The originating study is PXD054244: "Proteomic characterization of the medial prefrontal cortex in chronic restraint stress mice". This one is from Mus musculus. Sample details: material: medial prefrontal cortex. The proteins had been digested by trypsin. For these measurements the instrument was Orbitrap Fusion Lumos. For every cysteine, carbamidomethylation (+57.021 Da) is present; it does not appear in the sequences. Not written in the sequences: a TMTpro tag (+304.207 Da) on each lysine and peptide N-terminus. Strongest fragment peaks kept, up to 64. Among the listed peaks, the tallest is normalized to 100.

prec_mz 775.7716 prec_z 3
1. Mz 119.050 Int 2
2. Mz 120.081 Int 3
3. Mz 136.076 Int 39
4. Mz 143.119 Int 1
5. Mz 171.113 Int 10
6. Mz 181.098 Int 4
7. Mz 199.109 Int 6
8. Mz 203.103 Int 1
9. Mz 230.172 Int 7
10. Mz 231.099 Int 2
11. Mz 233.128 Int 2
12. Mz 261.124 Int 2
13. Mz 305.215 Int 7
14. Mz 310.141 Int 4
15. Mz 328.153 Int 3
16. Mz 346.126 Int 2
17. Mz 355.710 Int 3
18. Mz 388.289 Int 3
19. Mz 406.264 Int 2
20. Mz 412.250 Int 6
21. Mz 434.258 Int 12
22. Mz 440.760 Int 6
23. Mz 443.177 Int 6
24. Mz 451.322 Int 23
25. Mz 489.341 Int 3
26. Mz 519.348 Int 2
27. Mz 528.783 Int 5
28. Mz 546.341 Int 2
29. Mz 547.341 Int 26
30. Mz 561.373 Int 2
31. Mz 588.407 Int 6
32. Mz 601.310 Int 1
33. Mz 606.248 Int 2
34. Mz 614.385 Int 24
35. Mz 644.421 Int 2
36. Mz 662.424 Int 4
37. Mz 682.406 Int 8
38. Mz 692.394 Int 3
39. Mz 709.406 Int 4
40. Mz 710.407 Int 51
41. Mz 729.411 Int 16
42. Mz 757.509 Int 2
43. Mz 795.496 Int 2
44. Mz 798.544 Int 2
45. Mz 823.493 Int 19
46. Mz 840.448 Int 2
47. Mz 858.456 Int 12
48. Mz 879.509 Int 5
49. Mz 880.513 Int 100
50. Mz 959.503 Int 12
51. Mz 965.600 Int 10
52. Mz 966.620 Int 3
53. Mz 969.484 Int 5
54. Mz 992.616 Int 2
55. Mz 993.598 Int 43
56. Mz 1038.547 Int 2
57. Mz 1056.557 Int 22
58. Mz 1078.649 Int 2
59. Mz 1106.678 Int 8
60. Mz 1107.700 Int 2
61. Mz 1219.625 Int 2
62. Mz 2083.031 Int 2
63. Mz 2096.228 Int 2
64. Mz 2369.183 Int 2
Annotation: b_5+ at 880.513 | b_3+ at 710.407 | b_6+ at 993.598 | imm(Y) at 136.076 | b_2+ at 547.341 | y_2+ at 614.385 | y_1+ at 451.322 | y_6+ at 1056.557 | b_4+ at 823.493 | y_3+ at 729.411 | y_4+ at 858.456 | y_5+ at 959.503 | b_1+ at 434.258 | int LG at 171.113 | a_6+ at 965.600 | a_3+ at 682.406 | b_7+ at 1106.678 | whole tag at 305.215 | int PTED at 443.177 | int PT at 199.109 | y_6++ at 528.783 | int PT-H2O at 181.098 | int PTE-H2O at 310.141 | b_3-H2O+ at 692.394 | int PTE at 328.153 | y_4-H2O+ at 840.448 | a_2+ at 519.348 | int TED at 346.126 | int TE at 231.099 | a_4+ at 795.496 | a_1+ at 406.264 | y_6-H2O+ at 1038.547 | y_7+ at 1219.625 | int YP at 261.124 | int YP-CO at 233.128 | y_7-H2O++ at 601.310 | int TE-CO at 203.103 | int LG-CO at 143.119
Putative IDs: {"ELYLGLLYPTEDYK": "99%"}
Modified residues: only the fixed ones; Elemental formula: C98[13C]14H171N17[15N]4O31; Calculated mass: 2324.2801 Da; Error: +5.5 ppm; Explained intensity: 86%; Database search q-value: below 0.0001; Source protein: Trafficking protein particle complex subunit 2-like protein (Trappc2l, Q9JME7); Residues: 55-68; Species: Mus musculus; Neutral mass: 2324.293 Da; Residues the ladder does not order: none